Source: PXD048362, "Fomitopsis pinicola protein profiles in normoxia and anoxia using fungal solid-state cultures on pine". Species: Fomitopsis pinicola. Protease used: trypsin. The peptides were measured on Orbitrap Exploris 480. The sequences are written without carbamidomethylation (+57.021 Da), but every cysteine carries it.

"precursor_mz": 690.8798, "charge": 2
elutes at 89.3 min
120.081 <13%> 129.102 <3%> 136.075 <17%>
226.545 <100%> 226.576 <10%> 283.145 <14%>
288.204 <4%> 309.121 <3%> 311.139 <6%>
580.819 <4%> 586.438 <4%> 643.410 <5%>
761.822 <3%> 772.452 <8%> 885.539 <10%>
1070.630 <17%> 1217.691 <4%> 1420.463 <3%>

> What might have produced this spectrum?
- YFGQLELLELR, probability 0.99

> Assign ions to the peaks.
y2 = 288.204; y5 = 643.410; y6 = 772.452; y7 = 885.539; y9 = 1070.630; y10 = 1217.691; b2 = 311.139; a2 = 283.145; imm F = 120.081; imm Y = 136.075

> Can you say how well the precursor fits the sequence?
The calculated m/z is 690.8797, so the error is +0.1 ppm.